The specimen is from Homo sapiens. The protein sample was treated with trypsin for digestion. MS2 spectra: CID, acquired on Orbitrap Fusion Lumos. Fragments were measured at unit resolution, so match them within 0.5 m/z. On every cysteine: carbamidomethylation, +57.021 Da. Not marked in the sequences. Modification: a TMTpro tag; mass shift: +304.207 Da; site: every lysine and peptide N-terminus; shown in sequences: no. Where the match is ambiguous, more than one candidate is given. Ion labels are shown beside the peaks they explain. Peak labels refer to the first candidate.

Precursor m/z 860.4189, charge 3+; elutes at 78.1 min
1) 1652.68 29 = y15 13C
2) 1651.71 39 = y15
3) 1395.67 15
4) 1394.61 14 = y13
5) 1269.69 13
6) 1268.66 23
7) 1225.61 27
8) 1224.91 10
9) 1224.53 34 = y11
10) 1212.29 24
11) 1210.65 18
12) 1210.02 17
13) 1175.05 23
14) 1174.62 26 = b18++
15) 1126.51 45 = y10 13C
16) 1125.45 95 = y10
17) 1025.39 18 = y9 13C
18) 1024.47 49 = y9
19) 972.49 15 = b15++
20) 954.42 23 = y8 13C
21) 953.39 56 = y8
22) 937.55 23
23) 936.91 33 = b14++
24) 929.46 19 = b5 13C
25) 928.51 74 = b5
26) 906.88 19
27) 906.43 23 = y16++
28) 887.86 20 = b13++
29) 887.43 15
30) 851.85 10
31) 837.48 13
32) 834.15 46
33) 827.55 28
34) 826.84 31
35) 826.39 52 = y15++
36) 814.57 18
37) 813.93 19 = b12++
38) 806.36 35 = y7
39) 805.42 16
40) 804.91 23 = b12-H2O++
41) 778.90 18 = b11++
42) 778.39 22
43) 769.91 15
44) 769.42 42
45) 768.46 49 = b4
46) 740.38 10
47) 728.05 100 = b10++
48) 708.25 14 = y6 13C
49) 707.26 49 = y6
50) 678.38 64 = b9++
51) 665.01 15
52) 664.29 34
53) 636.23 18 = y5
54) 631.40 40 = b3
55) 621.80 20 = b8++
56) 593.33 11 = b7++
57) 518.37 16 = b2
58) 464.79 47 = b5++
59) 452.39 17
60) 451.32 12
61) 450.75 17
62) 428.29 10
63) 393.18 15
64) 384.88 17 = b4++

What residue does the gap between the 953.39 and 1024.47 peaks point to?
The spacing of 71.08 matches alanine (A), whose residue mass is 71.04.

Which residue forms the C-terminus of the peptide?
That is arginine (R).

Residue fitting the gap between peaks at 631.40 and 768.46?
A gap of 137.06 fits histidine (H), residue mass 137.06.

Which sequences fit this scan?
VNIHCPCGLVTAFVACEDGR
Match probability: 0.99
Other candidates: none in contention

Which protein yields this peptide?
Trans-3-hydroxy-L-proline dehydratase (L3HYPDH, Q96EM0), residues 133 to 152.

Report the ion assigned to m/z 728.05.
The peak at m/z 728.05 comes from b10++, that is, the first 10 residues (VNIHCPCGLV), charge 2+.

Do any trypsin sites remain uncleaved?
Missed cleavages: none.